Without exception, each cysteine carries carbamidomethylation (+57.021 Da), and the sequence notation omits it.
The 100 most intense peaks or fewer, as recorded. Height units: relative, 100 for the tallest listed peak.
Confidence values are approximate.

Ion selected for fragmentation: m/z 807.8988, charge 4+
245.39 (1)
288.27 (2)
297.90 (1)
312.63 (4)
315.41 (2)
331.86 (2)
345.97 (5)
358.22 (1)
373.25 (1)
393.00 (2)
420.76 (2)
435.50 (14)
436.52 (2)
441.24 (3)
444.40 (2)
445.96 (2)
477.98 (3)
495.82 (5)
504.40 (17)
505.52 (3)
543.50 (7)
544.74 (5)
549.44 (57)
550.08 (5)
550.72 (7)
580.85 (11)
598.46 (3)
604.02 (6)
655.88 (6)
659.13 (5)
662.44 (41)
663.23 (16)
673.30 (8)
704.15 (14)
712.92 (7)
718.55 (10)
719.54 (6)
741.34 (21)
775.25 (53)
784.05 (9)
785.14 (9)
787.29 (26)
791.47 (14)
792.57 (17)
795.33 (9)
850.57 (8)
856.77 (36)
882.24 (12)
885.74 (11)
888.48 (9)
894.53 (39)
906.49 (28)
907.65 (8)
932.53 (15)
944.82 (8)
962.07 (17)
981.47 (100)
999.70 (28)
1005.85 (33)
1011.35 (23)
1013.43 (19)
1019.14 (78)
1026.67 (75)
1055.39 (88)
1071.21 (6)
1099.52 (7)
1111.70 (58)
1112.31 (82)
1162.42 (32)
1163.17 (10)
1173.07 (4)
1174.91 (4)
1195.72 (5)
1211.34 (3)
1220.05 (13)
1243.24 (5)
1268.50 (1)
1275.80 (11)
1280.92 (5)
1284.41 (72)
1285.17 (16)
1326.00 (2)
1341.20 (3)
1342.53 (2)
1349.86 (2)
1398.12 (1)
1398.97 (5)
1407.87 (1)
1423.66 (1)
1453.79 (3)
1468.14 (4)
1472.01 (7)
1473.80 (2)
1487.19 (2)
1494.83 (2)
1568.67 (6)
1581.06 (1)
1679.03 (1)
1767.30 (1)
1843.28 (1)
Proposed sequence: DVDEAYM(ox)NKVELE(me)SRLEGLTDEINFLR
Confidence: very weak, 35%
Close rivals: DVDEAYM(ox)NKVELESR(me)LEGLTDEINFLR [very weak, 20%]; DVDEAYM(ox)NKVELESRLE(me)GLTDEINFLR [very weak, 15%]; DVDEAYM(ox)NKVE(me)LESRLEGLTDEINFLR [very weak, 5%]; another sequence or form [very weak, 25%]
Same sequence; the site is what is uncertain.
Assignments, assuming the first: 288.27: y2 +LR | 435.50: y3 +F | 549.44: y4 +N | 662.44: y5 +I | 791.47: y6 +E | 906.49: y7 +D | 504.40: y8^2 +T | 1005.85: y25^3 | 655.88: b11^2 | 1423.66: b12 +L | 784.05: b13^2 +E(me) | 962.07: b16^2 +SRL | 1026.67: b17^2 +E | 1055.39: b18^2 +G | 1111.70: b19^2 +L | 1162.42: b20^2 +T | 1220.05: b21^2 +D | 1284.41: b22^2 +E | 856.77: b22^3 | 932.53: b24^3 +IN | 981.47: b25^3 +F | 1019.14: b26^3 +L | 999.70: y25-H2O^3 | 441.24: b4-H2O | 775.25: b20^3 or b13-H2O^2 | 436.52: y3 iso1 | 907.65: y7 iso1

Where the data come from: Source organism: Homo sapiens. Enzyme used for proteolysis: trypsin. Fragment tolerance: 0.5 m/z.